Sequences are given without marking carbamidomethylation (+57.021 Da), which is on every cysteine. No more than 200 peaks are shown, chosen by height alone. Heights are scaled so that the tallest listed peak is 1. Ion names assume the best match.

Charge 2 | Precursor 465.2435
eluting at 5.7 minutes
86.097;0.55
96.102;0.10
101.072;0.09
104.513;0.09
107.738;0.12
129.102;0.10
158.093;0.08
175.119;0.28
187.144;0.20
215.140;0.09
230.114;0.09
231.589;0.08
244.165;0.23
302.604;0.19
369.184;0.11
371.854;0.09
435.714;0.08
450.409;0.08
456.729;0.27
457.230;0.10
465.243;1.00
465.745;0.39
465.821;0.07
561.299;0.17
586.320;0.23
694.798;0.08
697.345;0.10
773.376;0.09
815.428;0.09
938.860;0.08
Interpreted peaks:
L/I immonium 86.097
y1-NH3+ 158.093
y1+ 175.119
b3+ 369.184
precursor-NH3++ 456.729
precursor-NH3++ iso1 457.230
precursor++ 465.243
precursor++ iso1 465.745
y5+ 561.299
y7+ 773.376
Peptide call: RPDIGSER
P(correct): 0.90
Modifications: none; Calculated monoisotopic mass: 928.4726 Da; Explained intensity: 57%; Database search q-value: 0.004; Protein match: Elongation factor Tu (ASPBRDRAFT_122169, A0A1L9UQ07); Position in protein: 223-230; Stretches of unproven order: P2-D3, I4-E7

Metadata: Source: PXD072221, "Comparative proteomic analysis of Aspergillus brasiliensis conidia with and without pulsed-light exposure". Sample: Aspergillus brasiliensis CBS 101740. The protease used was trypsin. MS/MS acquired on Q Exactive HF.